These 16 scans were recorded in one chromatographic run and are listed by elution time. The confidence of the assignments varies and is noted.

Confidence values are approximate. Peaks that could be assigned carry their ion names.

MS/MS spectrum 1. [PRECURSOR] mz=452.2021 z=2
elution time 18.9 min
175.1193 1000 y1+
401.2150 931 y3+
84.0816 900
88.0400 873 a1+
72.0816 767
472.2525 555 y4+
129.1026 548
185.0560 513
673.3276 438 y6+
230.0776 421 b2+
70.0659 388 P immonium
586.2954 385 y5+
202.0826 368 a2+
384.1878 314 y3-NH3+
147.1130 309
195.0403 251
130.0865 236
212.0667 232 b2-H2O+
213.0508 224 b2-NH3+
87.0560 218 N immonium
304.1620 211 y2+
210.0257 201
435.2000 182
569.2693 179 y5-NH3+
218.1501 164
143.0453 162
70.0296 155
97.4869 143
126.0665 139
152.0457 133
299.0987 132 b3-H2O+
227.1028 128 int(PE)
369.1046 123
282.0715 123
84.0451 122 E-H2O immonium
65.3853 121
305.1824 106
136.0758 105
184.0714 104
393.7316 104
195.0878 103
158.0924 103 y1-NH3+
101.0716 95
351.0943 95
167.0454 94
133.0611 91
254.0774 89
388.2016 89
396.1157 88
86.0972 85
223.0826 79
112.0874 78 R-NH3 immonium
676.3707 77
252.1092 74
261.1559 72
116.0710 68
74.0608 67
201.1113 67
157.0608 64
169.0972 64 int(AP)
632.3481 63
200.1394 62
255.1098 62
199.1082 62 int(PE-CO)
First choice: DNSNAPER via the M+1 peak
How sure: 90%
Mods: none | Theoretical neutral mass: 901.3890 Da | Share of listed intensity explained: 51% | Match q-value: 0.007 | Precursor neutral mass: 902.390 Da (M+1 peak)

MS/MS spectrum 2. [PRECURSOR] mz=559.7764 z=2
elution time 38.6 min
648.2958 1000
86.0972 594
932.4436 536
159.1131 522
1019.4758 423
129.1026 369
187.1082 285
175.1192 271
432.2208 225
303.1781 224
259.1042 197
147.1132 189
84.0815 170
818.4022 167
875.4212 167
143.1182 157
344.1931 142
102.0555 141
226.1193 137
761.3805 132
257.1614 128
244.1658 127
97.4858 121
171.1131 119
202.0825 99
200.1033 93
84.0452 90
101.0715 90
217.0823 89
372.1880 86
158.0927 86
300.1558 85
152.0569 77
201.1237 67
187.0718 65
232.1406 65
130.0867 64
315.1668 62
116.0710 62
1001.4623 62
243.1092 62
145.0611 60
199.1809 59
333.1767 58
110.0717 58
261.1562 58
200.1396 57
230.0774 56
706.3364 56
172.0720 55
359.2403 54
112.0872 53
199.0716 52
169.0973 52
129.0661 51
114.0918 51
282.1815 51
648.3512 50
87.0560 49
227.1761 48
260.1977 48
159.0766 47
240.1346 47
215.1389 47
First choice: no peptide assigned
Precursor neutral mass: 1117.538 Da

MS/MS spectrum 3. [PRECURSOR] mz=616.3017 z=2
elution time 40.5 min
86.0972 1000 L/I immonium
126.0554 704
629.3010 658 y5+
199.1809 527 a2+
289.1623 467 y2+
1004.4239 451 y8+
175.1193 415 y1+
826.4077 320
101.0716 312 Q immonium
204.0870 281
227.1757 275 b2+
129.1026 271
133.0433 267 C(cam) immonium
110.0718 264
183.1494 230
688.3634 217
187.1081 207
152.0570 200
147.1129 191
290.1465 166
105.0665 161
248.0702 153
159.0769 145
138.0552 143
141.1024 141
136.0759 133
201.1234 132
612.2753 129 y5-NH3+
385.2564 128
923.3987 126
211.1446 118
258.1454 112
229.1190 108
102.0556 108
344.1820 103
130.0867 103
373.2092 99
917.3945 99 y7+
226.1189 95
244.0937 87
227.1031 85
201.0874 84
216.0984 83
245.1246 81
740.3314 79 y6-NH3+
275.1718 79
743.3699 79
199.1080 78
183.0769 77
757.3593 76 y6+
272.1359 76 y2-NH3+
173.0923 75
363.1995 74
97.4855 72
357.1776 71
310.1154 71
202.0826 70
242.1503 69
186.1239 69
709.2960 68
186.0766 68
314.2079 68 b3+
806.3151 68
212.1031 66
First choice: LLSC(+57.02)QPQDNR via the M+1 peak
How sure: 99%
Mods: carbamidomethylation on C4 | Theoretical neutral mass: 1229.5823 Da | Share of listed intensity explained: 42% | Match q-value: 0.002 | Precursor neutral mass: 1230.589 Da (M+1 peak)

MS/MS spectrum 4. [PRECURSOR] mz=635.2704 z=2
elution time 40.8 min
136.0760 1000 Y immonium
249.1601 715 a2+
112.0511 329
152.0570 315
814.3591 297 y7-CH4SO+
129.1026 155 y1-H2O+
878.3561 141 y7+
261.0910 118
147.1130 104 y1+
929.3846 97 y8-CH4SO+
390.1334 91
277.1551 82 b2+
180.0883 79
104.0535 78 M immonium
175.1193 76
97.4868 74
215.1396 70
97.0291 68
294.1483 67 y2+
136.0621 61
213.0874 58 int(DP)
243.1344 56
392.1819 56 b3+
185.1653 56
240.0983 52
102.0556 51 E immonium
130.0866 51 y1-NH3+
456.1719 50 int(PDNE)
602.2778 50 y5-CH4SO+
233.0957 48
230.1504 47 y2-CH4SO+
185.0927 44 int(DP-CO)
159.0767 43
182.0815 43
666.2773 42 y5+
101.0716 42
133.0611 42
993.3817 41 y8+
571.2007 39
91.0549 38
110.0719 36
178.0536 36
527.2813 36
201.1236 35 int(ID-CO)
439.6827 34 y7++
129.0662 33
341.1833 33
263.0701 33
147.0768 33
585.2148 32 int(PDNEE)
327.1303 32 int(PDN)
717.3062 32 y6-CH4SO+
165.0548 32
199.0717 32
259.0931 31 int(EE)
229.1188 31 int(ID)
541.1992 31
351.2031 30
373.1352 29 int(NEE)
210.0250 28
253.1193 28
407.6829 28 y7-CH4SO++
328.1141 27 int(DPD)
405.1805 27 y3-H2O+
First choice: YIDPDNEEM(+15.99)K
How sure: 70%
Precursor neutral mass: 1268.526 Da

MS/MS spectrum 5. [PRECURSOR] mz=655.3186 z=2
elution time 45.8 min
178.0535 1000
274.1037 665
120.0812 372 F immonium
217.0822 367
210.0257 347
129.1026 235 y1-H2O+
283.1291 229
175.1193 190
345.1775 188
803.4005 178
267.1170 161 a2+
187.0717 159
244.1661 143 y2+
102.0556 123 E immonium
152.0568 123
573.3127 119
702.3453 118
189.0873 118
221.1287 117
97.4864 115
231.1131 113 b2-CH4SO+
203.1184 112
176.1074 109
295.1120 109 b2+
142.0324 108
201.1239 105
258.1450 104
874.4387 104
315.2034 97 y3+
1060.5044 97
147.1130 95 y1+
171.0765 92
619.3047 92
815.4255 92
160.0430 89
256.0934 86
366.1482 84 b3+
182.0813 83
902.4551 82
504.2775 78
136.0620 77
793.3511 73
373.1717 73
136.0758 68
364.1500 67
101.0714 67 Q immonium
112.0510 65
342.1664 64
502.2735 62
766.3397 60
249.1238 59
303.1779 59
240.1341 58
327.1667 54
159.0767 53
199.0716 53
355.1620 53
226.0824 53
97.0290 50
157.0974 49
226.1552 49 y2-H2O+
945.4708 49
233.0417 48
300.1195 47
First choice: M(+15.99)FAEAQGSGVAPK via the M+1 peak
How sure: 50%
Precursor neutral mass: 1308.623 Da (M+1 peak)

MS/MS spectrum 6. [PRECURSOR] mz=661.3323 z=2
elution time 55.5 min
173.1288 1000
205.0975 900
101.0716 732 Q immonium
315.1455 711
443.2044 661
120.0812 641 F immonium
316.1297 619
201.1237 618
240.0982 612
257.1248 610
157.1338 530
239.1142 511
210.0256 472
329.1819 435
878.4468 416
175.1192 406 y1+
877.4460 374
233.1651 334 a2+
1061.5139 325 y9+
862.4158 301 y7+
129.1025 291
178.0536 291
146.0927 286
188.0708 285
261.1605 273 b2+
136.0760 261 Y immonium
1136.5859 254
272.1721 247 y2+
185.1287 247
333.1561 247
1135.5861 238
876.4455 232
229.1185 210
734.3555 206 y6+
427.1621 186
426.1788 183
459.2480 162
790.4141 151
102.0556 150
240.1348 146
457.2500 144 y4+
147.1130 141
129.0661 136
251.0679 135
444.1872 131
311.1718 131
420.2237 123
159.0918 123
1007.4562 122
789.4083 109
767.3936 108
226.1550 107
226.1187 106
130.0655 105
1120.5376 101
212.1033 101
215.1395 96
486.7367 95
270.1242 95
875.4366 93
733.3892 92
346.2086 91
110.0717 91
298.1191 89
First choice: IFAQQNYANPR
How sure: 65%
Precursor neutral mass: 1320.650 Da

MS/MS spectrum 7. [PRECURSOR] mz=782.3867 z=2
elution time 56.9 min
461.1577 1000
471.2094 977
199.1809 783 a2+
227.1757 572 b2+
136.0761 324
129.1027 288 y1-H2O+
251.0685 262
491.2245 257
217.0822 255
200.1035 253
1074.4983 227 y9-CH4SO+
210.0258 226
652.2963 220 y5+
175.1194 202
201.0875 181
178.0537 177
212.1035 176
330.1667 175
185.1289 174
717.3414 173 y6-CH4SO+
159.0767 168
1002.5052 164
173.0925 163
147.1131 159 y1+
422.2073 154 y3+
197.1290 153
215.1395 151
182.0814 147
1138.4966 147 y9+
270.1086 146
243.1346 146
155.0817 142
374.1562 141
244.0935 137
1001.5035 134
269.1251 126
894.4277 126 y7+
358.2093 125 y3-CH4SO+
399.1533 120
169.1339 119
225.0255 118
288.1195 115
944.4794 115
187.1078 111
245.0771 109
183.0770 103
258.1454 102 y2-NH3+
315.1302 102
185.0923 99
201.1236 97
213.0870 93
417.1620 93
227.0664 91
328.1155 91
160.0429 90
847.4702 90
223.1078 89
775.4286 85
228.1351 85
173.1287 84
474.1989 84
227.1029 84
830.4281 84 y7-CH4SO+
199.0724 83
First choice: ILAQDEIETEM(+15.99)QK
How sure: 99%
Mods: oxidation on M11 | Theoretical neutral mass: 1562.7498 Da | Share of listed intensity explained: 26% | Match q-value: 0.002 | Precursor neutral mass: 1562.759 Da | Termini: one end was not made by the enzyme

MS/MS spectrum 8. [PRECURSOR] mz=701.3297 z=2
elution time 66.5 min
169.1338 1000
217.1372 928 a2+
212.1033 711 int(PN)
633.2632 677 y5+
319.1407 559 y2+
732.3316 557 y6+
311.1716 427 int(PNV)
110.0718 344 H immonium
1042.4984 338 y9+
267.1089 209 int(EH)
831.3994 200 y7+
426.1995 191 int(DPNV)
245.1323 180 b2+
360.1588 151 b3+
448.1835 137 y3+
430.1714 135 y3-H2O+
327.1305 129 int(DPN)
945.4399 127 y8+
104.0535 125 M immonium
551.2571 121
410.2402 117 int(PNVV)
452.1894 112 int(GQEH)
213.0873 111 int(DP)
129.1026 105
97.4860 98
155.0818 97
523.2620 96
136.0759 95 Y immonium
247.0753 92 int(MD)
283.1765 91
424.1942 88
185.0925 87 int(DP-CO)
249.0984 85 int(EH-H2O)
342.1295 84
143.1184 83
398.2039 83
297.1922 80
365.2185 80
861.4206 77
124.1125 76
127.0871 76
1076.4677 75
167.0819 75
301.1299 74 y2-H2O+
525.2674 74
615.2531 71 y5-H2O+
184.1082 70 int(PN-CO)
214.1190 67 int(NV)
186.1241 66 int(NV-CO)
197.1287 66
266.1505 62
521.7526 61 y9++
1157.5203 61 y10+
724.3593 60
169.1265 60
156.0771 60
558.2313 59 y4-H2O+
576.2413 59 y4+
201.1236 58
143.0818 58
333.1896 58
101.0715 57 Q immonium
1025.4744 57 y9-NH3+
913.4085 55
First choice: IMDPNVVGQEHY
How sure: 99%
Mods: none | Theoretical neutral mass: 1400.6395 Da | Share of listed intensity explained: 71% | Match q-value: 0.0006 | Precursor neutral mass: 1400.645 Da | Termini: one end was not made by the enzyme

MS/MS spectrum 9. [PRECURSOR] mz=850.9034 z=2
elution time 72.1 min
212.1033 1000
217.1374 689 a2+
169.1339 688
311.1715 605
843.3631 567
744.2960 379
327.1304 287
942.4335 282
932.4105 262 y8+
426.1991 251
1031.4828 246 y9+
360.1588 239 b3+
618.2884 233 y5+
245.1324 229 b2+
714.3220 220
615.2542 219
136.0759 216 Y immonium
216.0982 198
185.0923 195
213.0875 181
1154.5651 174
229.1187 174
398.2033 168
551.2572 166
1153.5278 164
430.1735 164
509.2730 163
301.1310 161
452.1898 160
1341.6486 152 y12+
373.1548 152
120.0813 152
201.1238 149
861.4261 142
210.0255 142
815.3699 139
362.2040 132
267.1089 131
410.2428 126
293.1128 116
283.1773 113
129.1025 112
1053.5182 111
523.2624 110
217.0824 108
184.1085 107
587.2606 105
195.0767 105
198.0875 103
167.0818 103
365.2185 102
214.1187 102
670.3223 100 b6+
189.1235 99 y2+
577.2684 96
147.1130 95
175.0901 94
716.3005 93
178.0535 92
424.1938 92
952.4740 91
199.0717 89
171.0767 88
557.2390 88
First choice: IMDPNVVGQEHYEVA
How sure: 85%
Mods: none | Theoretical neutral mass: 1699.7876 Da | Share of listed intensity explained: 20% | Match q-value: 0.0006 | Precursor neutral mass: 1699.792 Da | Termini: one end was not made by the enzyme

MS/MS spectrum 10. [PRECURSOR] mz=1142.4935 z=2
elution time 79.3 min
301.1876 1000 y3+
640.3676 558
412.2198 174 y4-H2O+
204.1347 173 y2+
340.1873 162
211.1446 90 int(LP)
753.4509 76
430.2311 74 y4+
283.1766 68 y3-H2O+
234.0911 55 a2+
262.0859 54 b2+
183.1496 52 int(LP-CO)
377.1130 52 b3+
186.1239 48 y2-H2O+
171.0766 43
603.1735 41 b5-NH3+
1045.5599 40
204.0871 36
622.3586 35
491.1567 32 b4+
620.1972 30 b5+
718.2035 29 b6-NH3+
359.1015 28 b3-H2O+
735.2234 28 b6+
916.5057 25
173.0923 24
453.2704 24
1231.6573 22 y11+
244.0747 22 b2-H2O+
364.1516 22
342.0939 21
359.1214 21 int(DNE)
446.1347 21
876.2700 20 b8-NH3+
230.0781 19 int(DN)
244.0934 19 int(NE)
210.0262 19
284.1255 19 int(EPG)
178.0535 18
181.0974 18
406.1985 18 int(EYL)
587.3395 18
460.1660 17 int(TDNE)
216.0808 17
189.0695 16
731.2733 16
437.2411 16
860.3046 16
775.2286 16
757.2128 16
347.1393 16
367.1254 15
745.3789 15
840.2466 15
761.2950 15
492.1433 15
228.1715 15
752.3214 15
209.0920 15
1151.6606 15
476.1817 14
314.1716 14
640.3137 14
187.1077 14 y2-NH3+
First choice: C(+57.02)TDNEDGTC(+57.02)TVEYLPVEPGK
How sure: 90%
Mods: carbamidomethylation on C1 and carbamidomethylation on C9 | Theoretical neutral mass: 2282.9671 Da | Share of listed intensity explained: 60% | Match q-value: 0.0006 | Precursor neutral mass: 2282.972 Da | Termini: one end was not made by the enzyme

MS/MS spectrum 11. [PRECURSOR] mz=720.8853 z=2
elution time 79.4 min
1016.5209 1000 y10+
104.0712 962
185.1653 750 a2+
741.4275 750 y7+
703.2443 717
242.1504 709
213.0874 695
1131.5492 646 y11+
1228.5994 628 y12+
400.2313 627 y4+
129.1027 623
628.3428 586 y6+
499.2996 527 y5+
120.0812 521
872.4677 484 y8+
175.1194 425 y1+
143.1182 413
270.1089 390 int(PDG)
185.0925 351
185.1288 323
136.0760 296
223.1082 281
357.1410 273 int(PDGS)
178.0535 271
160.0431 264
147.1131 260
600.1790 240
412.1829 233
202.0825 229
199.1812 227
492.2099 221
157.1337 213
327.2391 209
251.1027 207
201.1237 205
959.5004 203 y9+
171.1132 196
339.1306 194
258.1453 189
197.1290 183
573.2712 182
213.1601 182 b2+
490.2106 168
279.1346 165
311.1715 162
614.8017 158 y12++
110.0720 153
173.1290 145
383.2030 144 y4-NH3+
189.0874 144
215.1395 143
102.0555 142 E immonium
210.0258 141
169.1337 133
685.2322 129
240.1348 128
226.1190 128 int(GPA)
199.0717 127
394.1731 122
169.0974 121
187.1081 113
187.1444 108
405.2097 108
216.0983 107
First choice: VLPDGSMLEVGPAR
How sure: 99%
Mods: none | Theoretical neutral mass: 1439.7442 Da | Share of listed intensity explained: 40% | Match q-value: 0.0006 | Precursor neutral mass: 1439.756 Da | Termini: one end was not made by the enzyme

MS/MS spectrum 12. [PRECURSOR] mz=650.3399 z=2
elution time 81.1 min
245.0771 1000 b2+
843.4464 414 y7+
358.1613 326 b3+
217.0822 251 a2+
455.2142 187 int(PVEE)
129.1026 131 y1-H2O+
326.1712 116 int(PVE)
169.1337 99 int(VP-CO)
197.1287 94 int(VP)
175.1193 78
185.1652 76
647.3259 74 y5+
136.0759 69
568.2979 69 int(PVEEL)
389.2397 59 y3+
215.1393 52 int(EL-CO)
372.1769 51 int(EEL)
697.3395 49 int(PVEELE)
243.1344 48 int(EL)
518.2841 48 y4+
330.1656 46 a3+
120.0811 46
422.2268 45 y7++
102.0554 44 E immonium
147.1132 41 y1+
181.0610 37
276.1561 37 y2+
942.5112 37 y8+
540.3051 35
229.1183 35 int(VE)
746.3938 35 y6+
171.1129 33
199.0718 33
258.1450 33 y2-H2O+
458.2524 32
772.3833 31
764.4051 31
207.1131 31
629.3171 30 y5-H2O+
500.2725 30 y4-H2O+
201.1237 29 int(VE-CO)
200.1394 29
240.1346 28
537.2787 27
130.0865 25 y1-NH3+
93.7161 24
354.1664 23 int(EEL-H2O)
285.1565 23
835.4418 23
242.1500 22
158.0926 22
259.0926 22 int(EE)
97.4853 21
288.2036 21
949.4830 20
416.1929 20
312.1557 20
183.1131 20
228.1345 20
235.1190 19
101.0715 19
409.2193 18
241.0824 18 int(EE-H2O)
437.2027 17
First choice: DELVPVEELEK
How sure: 99%
Mods: none | Theoretical neutral mass: 1298.6606 Da | Share of listed intensity explained: 79% | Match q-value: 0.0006 | Precursor neutral mass: 1298.665 Da | Termini: one end was not made by the enzyme

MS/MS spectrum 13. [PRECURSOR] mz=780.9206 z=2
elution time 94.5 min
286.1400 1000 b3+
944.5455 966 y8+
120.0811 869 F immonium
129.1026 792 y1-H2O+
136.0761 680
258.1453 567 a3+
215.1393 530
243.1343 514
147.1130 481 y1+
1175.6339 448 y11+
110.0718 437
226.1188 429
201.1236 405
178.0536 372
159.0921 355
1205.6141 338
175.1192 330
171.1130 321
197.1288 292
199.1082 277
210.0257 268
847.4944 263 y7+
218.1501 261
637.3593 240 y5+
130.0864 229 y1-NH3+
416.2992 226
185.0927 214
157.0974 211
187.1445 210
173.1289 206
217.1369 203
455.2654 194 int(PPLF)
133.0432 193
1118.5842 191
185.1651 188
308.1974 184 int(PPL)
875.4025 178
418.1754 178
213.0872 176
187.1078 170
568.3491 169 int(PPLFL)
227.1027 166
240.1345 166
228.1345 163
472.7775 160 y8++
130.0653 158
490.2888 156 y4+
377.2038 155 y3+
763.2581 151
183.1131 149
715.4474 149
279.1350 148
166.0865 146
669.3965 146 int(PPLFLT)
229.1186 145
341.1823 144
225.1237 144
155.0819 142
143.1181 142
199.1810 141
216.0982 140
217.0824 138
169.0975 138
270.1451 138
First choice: DGIVGSSPPLFLTEK via the M+1 peak
How sure: 99%
Mods: none | Theoretical neutral mass: 1558.8243 Da | Share of listed intensity explained: 39% | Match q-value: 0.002 | Precursor neutral mass: 1559.827 Da (M+1 peak)

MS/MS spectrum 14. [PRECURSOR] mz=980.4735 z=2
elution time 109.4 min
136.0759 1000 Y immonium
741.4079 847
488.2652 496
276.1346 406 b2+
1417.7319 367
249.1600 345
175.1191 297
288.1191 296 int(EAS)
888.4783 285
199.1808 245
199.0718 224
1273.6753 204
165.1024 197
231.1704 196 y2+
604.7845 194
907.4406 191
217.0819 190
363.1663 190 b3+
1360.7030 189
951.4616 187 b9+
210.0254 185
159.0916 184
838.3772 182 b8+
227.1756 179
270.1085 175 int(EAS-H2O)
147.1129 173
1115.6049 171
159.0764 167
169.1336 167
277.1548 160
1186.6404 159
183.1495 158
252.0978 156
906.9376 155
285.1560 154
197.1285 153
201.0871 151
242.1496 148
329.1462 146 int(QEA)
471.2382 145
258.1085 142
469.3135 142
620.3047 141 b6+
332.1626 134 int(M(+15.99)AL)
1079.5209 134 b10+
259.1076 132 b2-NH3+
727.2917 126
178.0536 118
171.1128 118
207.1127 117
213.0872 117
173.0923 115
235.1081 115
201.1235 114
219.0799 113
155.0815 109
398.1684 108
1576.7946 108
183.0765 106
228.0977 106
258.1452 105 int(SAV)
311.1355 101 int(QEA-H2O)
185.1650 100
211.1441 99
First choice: FQSSAVM(+15.99)ALQEASEAYLV
How sure: 90%
Mods: oxidation on M7 | Theoretical neutral mass: 1958.9295 Da | Share of listed intensity explained: 28% | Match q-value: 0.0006 | Precursor neutral mass: 1958.932 Da | Termini: one end was not made by the enzyme

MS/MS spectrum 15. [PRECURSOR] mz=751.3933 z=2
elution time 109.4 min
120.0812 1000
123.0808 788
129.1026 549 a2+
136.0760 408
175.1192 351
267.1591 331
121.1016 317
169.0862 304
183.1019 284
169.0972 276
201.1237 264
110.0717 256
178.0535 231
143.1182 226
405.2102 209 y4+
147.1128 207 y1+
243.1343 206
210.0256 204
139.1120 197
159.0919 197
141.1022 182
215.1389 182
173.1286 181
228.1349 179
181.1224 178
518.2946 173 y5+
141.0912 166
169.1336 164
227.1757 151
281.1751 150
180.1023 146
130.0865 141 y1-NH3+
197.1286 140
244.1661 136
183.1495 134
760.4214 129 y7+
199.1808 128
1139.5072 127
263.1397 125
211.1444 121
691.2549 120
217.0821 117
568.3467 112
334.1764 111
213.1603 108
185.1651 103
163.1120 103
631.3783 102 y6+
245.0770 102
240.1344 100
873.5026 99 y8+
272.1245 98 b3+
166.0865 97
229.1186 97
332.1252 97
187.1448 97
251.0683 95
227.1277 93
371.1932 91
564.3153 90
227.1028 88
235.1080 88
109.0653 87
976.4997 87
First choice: VGDEDLLEIIGNSK
How sure: 90%
Mods: none | Theoretical neutral mass: 1500.7672 Da | Share of listed intensity explained: 14% | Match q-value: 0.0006 | Precursor neutral mass: 1500.772 Da | Termini: one end was not made by the enzyme

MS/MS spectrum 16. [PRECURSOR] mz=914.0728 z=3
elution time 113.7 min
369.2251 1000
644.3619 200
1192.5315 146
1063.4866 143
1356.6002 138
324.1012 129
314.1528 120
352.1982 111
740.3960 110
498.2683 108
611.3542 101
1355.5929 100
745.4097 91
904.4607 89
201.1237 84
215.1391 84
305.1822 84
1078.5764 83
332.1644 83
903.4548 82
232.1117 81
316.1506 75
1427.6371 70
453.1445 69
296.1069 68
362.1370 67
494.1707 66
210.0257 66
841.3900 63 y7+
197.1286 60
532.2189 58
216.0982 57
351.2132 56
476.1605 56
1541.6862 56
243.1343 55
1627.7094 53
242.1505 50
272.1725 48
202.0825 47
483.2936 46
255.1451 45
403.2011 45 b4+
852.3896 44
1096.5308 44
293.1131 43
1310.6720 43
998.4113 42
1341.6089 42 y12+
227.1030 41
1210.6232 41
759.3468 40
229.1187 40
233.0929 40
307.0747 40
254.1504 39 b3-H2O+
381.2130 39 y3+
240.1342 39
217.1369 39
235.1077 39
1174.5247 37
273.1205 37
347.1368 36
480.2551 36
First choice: ATVMDVYNSM(+15.99)ASITDGQVTNNMFSK
How sure: 50%
Precursor neutral mass: 2739.197 Da

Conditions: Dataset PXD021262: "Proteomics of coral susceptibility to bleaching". Conditions of this sample: organism: Montipora capitata; material: coral tissue and skeletal matrix. Enzymatic digestion was performed using trypsin. Acquisition details: instrument Q Exactive, fragmentation HCD.